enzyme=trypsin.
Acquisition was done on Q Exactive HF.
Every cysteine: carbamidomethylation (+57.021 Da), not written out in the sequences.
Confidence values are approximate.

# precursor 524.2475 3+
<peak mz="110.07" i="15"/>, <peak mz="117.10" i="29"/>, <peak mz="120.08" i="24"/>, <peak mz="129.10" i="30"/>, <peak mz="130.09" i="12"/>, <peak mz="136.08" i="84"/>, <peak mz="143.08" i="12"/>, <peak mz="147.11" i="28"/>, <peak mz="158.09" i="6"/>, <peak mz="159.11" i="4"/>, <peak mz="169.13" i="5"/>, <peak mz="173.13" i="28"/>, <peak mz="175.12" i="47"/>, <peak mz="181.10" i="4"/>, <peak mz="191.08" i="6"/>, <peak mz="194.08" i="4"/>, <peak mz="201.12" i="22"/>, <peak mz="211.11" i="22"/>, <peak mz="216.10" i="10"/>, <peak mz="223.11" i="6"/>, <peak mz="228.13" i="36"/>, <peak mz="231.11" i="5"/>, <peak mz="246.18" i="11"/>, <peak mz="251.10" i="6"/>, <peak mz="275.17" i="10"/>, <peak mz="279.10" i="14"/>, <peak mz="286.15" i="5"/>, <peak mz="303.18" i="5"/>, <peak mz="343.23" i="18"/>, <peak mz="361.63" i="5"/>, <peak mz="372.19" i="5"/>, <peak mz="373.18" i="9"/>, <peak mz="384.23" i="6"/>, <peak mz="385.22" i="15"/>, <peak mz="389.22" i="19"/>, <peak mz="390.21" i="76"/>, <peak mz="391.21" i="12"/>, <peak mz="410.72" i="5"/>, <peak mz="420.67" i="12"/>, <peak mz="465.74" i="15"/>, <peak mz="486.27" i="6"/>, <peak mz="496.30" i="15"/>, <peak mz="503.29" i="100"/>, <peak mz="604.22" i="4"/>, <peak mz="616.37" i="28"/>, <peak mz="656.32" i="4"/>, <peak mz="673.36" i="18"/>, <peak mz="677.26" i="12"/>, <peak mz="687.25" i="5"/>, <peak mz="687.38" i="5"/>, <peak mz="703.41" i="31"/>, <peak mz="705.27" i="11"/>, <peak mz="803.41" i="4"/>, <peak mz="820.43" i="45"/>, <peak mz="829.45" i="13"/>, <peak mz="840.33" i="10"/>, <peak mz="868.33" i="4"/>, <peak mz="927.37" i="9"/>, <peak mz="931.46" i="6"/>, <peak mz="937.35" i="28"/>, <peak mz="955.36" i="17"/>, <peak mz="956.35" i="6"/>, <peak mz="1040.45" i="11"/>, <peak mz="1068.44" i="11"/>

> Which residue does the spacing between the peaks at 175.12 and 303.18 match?
The residue mass of glutamine (Q) is 128.06, which matches the gap of 128.06.

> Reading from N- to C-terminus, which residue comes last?
Arginine (R).

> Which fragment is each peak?
175.12 [y1]; 303.18 [y2]; 390.21 [y3]; 503.29 [y4]; 616.37 [y5]; 703.41 [y6]; 604.22 [b5]; 705.27 [b6]; 868.33 [b7]; 955.36 [b8]; 1068.44 [b9]; 158.09 [y1-NH3]; 286.15 [y2-NH3]; 373.18 [y3-NH3]; 486.27 [y4-NH3]; 687.25 [b6-H2O]; 937.35 [b8-H2O]; 677.26 [a6]; 840.33 [a7]; 927.37 [a8]; 1040.45 [a9]; 173.13 [SI-CO internal]; 201.12 [SI internal]; 216.10 [SQ internal]; 223.11 [YS-CO internal]; 251.10 [YS internal]; 136.08 [immonium Y]

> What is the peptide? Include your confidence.
GCDRDTYSILSQR 99%

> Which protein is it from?
Cadherin domain-containing protein (DPMN_047793, A0A9D4D9H9), residues 305 to 317; the same sequence is also encoded elsewhere (other genes: 1).

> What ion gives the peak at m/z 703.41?
Identity of m/z 703.41: y6 - the last 6 residues (SILSQR), charge 1+.

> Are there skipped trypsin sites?
Yes, 1: after R4.

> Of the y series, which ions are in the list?
y1, y2, y3, y4, y5 and y6.